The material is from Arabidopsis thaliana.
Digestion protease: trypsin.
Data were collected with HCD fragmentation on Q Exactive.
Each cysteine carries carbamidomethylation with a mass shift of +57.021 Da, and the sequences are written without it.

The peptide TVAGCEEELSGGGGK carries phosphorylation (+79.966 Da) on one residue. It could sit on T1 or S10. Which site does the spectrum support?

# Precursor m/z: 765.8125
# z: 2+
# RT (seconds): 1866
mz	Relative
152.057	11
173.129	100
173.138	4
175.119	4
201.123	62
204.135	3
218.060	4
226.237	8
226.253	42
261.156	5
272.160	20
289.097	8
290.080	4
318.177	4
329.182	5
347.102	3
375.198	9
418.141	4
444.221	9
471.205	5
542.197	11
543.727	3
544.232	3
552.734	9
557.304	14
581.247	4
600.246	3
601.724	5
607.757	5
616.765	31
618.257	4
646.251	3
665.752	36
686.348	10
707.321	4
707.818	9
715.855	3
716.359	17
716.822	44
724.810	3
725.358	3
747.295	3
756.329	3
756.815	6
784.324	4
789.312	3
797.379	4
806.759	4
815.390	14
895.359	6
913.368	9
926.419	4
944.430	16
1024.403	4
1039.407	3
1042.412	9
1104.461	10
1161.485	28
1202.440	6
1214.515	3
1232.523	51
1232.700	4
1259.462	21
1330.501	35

The modified residue is S10: TVAGCEEELS[Phospho]GGGGK. On the basis of b2+ at 201.123, y13++ at 665.752 and y13+ at 1330.501, the site that fits is S10, not T1.

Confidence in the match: confident, 99%
Ion assignments: a2+ 173.129 | b2+ 201.123 | y2+ 204.135 | internal GC 218.060 | y3+ 261.156 | b3+ 272.160 | internal AGC 289.097 | internal CE 290.080 | y4+ 318.177 | b4+ 329.182 | internal GCE 347.102 | y5+ 375.198 | internal AGCE 418.141 | y6-H3PO4+ 444.221 | b5-H2O+ 471.205 | y6+ 542.197 | y11-H3PO4++ 552.734 | y7-H3PO4+ 557.304 | y12-H3PO4++ 581.247 | b6-H2O+ 600.246 | y11++ 601.724 | y13-H3PO4++ 616.765 | b6+ 618.257 | y13++ 665.752 | y8-H3PO4+ 686.348 | parent-H3PO4++ 716.822 | b7+ 747.295 | y8+ 784.324 | y9-H3PO4+ 815.390 | y9-H2O+ 895.359 | y9+ 913.368 | y10-H3PO4+ 944.430 | y10-H2O+ 1024.403 | y10+ 1042.412 | y11-H3PO4+ 1104.461 | y12-H3PO4+ 1161.485 | y11+ 1202.440 | y13-H3PO4+ 1232.523 | y12+ 1259.462 | y13+ 1330.501